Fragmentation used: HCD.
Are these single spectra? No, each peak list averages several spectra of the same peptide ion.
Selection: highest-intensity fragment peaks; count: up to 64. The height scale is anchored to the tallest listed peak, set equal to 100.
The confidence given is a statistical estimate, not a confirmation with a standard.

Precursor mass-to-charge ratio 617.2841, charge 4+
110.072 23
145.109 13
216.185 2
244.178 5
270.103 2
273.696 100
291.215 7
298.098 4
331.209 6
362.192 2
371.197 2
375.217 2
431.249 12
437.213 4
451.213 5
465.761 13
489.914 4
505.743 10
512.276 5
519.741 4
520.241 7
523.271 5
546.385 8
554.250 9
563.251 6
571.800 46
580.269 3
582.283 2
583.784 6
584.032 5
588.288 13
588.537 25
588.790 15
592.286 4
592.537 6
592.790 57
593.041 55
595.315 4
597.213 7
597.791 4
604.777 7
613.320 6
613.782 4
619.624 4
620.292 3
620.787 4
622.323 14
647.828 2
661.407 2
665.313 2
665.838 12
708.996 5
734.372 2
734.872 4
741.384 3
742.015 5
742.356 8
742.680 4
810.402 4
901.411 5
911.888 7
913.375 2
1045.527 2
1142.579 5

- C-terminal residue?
  K, lysine.

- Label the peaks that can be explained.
  291.215 y1, 546.385 y3, 273.696 y3++, 661.407 y4, 331.209 y4++, 431.249 y6++, 620.787 y9++, 244.178 b1, 375.217 b2, 512.276 b3, 613.320 b4, 741.384 b5, 371.197 b5++, 901.411 b6, 451.213 b6++, 519.741 b7++, 563.251 b8++, 613.782 b9++, 465.761 y7-H3PO4++, 505.743 y7-H2O++, 1045.527 y8-H3PO4, 523.271 y8-H3PO4++, 1142.579 y9-H3PO4, 571.800 y9-H3PO4++, 622.323 y10-H3PO4++, 665.838 y11-H3PO4++, 734.372 y12-H3PO4++, 595.315 b4-H2O, 362.192 b5-H2O++, 554.250 b8-H2O++, 604.777 b9-H2O++, 911.888 b15-H3PO4++, 216.185 a1, 592.790 parent-H3PO4++++, 270.103 internal C(cam)H-CO, 298.098 internal C(cam)H, 110.072 imm. H, 145.109 whole tag, 593.041 parent-H3PO4++++ isotope

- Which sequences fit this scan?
  (itraq4)-VMHTQC(cam)HSTPDS(ph)AEDVRK(itraq4) (prob. 0.99)

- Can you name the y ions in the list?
  y1, y3, y4, y6 and y9.

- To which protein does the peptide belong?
  Alpha-2-HS-glycoprotein (Ahsg, P29699), residues 127 to 144.

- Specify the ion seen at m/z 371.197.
  The peak at m/z 371.197 is the ion b5++, which here means the first 5 residues (VMHTQ), charge 2+.